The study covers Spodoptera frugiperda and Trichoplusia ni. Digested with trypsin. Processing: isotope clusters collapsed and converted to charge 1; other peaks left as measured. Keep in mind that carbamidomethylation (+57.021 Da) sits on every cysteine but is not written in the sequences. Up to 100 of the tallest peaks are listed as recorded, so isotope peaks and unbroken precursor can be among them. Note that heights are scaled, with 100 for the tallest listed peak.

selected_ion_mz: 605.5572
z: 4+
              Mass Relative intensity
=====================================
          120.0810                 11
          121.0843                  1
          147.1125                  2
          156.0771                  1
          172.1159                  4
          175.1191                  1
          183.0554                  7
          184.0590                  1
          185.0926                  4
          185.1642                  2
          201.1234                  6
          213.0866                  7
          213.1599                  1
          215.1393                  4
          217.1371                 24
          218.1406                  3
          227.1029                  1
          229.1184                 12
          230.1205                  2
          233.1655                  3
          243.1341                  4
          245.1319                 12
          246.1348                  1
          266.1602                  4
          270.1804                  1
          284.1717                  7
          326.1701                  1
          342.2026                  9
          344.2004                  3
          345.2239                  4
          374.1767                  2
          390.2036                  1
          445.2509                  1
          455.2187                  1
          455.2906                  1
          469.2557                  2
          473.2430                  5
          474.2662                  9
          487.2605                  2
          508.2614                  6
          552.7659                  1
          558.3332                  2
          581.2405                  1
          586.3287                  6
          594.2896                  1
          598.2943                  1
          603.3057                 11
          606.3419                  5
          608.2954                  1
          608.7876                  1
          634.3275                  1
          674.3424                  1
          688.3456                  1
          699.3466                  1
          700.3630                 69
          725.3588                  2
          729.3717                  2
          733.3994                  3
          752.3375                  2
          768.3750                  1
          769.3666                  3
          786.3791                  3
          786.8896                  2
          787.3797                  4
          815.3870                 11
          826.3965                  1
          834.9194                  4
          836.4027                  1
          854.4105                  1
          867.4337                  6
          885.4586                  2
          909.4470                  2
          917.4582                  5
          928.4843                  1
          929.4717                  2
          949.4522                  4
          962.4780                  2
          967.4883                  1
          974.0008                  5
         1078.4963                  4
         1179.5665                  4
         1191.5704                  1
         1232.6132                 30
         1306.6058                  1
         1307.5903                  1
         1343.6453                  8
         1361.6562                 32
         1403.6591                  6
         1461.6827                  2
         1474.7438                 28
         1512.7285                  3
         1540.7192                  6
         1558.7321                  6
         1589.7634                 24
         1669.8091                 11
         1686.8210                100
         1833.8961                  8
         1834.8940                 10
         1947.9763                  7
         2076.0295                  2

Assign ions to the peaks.
y15 1686.8210; y12 1361.6562; y11 1232.6132; y13 1474.7438; y14 1589.7634; a2 217.1371; b2 245.1319; int VE 229.1184; y15-NH3 1669.8091; immonium F 120.0810; y16 isotope 1834.8940; int LVE 342.2026; y12-H2O 1343.6453; y16 1833.8961; y2 284.1717; int PD 213.0866; b5 586.3287; y4 508.2614; int VE-CO 201.1234; y16++ 917.4582; b4 473.2430; y17++ 974.0008; int EL-CO 215.1393; y15-H2O++ 834.9194; y2-H2O 266.1602; int PD-CO 185.0926; int EL 243.1341; b6 733.3994; y14-H2O++ 786.3791; b3 344.2004; a2 isotope 218.1406; int LV-CO 185.1642; a5 558.3332; int VE isotope 230.1205; b13++ 729.3717; y18 2076.0295; y1 147.1125; y6 752.3375; y8 962.4780; a4 445.2509; y11-NH3++ 608.2954; int LV 213.1599; b2 isotope 246.1348; int PDL 326.1701; int ELF 390.2036; immonium F isotope 121.0843

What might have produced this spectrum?
1) MLVELFPDLEGGRPIEDSHHK (0.99)